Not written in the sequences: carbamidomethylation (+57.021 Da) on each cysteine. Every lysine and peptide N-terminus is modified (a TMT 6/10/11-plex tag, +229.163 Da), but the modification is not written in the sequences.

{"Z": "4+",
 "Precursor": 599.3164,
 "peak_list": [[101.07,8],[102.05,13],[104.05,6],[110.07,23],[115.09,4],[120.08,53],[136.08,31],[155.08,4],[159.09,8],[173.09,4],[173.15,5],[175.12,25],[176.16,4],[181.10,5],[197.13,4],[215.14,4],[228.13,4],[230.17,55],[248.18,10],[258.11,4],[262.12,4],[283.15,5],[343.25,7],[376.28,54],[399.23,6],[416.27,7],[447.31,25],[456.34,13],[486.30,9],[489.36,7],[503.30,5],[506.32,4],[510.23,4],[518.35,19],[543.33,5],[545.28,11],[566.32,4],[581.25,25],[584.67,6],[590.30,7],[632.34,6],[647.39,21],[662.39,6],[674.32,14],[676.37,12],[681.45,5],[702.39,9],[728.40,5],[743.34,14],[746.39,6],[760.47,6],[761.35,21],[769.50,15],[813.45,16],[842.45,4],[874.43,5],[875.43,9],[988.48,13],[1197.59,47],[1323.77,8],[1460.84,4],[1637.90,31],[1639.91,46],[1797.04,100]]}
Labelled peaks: 376.28 y1, 447.31 y2, 518.35 y3, 647.39 y4, 760.47 y5, 545.28 b3, 674.32 b4, 761.35 b5, 874.43 b6, 988.48 b7, 743.34 b5-H2O, 101.07 Q immonium, 102.05 E immonium, 120.08 F immonium, 230.17 cleaved tag
Proposed peptide: EADESLNFEEQILEAAK (prob. 99%)
PTMs: only the fixed ones
Formula: C99[13C]8H170N22[15N]2O37
Calculated monoisotopic mass: 2393.2368 Da
Precursor error: -0.1 ppm
Share of listed intensity explained: 36%
Bond coverage: 10 of 16
Species: Homo sapiens
Precursor neutral mass: 2393.236 Da
Order not fixed by the main ion series: E1-D3, F8-I12

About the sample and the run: In terms of species, the sample is from Homo sapiens. The sample: material: esophageal biopsy; multiplexed: Barrett's esophagus, paired adjacent normal and non-Barrett's control biopsies. Proteolysis was carried out with trypsin. Note that the instrument was Q Exactive HF-X. The software merged each recognised isotope cluster into one peak at charge 1.